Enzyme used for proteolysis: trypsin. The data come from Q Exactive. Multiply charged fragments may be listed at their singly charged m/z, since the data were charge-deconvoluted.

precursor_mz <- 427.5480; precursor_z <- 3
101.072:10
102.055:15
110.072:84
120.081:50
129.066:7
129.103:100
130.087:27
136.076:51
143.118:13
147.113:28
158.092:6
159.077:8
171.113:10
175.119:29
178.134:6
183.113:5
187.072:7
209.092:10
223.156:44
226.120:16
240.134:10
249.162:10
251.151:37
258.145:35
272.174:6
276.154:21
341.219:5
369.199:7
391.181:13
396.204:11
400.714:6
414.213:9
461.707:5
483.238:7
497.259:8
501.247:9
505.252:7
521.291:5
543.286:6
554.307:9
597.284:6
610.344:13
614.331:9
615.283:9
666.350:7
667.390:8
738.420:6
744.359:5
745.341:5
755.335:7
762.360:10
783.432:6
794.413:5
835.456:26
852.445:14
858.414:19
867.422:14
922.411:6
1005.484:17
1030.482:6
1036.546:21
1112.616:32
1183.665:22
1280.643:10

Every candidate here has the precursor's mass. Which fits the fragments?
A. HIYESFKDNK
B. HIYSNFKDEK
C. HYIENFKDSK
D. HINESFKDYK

The answer is HIYSNFKDEK, option B. How many b and y ions does each candidate match? 5 for A, 12 for B, 3 for C and 3 for D.

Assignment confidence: 0.99
Annotated peaks:
E immonium: 102.055
H immonium: 110.072
F immonium: 120.081
y1-H2O+: 129.103
y1-NH3+: 130.087
Y immonium: 136.076
y1+: 147.113
a2+: 223.156
b2+: 251.151
y2-H2O+: 258.145
y2+: 276.154
y3+: 391.181
b3-H2O+: 396.204
b3+: 414.213
b4-H2O+: 483.238
b4+: 501.247
b5-H2O+: 597.284
b5+: 615.283
y5+: 666.350
b6-H2O+: 744.359
b6-NH3+: 745.341
b6+: 762.360
y7+: 867.422
b8+: 1005.484
y8+: 1030.482